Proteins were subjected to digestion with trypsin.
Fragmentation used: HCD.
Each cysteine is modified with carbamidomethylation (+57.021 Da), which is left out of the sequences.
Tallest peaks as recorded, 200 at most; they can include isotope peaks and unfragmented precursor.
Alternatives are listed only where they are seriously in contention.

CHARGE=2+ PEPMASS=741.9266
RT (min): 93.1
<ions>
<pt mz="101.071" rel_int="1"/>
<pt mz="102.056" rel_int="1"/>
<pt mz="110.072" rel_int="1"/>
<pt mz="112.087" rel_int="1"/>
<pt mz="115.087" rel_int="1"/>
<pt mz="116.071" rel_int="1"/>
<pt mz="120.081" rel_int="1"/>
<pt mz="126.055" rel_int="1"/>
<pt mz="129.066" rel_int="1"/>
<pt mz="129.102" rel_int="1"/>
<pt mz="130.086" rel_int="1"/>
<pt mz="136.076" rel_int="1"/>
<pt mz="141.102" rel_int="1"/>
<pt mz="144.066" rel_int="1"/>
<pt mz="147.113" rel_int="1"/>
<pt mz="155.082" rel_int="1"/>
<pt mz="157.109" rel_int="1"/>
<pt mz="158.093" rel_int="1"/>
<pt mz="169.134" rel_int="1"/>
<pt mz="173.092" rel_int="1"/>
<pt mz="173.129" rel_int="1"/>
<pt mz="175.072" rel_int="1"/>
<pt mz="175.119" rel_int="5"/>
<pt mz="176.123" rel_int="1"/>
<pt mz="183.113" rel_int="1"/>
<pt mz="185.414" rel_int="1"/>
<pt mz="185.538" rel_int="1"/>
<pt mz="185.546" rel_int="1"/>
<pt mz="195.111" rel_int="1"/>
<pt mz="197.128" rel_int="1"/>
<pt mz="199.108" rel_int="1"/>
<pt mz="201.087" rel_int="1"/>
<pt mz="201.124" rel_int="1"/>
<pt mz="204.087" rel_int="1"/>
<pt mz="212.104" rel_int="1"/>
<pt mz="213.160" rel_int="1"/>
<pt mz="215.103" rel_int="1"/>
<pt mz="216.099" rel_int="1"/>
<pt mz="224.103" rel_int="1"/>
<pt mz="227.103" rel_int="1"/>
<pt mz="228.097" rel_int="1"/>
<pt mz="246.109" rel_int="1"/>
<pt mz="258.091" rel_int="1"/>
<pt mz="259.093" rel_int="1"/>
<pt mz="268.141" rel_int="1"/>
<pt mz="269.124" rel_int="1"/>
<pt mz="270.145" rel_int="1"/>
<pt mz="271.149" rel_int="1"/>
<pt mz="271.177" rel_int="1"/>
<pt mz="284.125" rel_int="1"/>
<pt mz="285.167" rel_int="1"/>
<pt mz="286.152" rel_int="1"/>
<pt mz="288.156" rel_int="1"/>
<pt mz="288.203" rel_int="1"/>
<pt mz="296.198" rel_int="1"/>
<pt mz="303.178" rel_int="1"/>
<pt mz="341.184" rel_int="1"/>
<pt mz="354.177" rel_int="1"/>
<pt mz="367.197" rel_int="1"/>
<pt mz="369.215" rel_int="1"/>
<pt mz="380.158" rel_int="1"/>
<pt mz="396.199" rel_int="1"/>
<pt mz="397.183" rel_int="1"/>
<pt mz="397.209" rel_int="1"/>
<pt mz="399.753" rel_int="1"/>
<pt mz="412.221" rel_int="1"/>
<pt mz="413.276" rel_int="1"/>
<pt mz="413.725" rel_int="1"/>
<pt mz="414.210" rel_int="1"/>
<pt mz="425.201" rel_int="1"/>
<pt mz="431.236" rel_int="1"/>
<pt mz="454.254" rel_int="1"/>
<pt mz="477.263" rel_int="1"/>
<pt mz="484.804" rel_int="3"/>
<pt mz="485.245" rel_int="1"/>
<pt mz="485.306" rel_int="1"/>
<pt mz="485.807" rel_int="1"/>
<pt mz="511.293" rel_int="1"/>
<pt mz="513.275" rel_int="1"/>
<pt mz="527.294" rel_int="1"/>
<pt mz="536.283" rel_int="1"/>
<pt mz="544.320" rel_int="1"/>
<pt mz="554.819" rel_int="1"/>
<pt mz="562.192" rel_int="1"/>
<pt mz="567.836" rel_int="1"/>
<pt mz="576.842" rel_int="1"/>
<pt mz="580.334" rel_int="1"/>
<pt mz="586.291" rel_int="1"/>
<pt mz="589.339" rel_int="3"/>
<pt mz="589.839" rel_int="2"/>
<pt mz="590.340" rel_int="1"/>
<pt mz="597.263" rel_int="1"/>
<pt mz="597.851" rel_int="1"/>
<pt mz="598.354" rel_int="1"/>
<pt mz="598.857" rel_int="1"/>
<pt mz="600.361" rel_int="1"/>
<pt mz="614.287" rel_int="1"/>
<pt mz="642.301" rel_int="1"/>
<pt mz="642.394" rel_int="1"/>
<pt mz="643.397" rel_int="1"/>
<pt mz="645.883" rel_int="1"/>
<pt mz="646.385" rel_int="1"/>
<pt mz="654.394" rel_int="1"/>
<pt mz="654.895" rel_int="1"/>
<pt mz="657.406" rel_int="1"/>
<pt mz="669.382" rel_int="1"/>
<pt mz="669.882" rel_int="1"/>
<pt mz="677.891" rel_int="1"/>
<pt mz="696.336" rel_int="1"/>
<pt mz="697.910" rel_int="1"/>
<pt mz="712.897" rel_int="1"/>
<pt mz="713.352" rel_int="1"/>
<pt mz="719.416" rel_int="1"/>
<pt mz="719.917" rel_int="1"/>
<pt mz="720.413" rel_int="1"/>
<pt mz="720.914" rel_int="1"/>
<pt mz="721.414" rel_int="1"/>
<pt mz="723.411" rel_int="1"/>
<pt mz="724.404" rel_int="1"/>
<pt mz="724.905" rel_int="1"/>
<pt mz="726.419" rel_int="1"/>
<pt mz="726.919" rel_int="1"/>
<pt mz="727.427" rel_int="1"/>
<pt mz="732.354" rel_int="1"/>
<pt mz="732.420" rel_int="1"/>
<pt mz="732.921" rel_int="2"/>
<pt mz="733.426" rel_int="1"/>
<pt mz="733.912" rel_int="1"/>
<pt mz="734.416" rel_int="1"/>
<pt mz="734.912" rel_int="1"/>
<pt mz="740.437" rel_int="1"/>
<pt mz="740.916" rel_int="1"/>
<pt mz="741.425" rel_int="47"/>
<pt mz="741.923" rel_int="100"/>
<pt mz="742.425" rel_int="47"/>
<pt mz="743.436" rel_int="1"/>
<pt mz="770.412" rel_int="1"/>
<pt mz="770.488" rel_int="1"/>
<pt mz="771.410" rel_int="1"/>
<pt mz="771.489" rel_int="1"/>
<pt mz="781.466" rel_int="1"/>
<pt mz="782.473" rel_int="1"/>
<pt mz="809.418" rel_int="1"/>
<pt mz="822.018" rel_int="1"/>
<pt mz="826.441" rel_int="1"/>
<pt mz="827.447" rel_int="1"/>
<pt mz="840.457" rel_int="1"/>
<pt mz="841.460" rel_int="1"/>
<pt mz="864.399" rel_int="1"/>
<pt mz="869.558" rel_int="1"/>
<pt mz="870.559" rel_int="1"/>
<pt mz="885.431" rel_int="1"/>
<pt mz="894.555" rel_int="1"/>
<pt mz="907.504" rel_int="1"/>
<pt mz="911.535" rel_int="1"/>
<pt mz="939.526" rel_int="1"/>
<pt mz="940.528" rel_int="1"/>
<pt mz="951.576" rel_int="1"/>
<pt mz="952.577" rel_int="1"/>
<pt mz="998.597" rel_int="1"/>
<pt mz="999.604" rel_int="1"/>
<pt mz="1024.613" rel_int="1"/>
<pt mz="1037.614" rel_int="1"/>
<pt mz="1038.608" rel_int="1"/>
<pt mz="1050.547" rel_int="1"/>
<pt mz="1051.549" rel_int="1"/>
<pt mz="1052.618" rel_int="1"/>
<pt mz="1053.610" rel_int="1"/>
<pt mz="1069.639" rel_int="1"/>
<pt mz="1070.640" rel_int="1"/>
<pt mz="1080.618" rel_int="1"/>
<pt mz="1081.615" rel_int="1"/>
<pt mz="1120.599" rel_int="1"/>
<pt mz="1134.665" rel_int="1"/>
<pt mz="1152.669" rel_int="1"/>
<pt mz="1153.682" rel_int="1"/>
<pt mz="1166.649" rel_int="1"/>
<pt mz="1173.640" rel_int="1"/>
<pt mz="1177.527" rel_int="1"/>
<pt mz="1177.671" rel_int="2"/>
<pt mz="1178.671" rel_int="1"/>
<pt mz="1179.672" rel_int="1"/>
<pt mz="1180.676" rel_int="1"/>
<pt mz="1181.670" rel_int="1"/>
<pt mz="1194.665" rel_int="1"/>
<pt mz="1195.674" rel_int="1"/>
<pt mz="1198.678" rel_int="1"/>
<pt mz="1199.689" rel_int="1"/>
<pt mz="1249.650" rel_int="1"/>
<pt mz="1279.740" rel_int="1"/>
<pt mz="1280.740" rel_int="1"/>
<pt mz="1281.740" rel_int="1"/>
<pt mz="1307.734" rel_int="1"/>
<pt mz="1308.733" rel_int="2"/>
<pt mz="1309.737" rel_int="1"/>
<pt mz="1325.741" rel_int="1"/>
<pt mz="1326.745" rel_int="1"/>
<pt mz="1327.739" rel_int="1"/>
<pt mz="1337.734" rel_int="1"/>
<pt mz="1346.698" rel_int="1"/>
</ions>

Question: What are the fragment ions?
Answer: 741.923 is p++ | 742.425 is p++ M+1 | 175.119 is y1 | 732.921 is p-H2O++ | 1308.733 is b12 | 939.526 is b9 | 869.558 is y7 | 1069.639 is y9 | 1198.678 is y10 | 733.426 is p-H2O++ M+1 | 826.441 is b8 | 1280.740 is a12 | 1052.618 is b10 | 1180.676 is b11 | 770.488 is y6 | 998.597 is y8 | 285.167 is b3 | 614.287 is b6 | 544.320 is y4 | 112.087 is imm. R-NH3 | 1309.737 is b12 M+1 | 397.183 is b4-NH3 | 657.406 is y5 | 1199.689 is y10 M+1 | 713.352 is b7 | 101.071 is a2 | 940.528 is b9 M+1 | 268.141 is b3-NH3 | 286.152 is y2-NH3 | 1181.670 is b11 M+1 | 158.093 is y1-NH3 | 414.210 is b4 | 431.236 is y3 | 669.382 is y11-NH3++ | 129.066 is b2 | 303.178 is y2 | 527.294 is y4-NH3 | 1070.640 is y9 M+1 | 911.535 is a9 | 1024.613 is a10 | 1281.740 is a12 M+1 | 1152.669 is a11 | 696.336 is b7-NH3 | 870.559 is y7 M+1 | 677.891 is y11++ | 213.160 is int(VL) | 396.199 is b4-H2O | 157.109 is y1-H2O | 176.123 is y1 M+1 | 413.725 is b8++ | 201.087 is int(EA) | 102.056 is imm. E | 669.882 is y11-NH3++ M+1 | 771.489 is y6 M+1 | 173.092 is int(EA-CO) | 1153.682 is a11 M+1 | 586.291 is a6 | 827.447 is b8 M+1 | 999.604 is y8 M+1 | 809.418 is b8-NH3 | 597.263 is b6-NH3 | 485.245 is b5

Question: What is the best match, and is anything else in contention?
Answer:
1. GAREAEVLLLQQR (99%)

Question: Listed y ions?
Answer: y1, y2, y3, y4, y5, y6, y7, y8, y9, y10 and y11.

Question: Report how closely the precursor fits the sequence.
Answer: Calculated m/z: 741.9230; error: +4.9 ppm.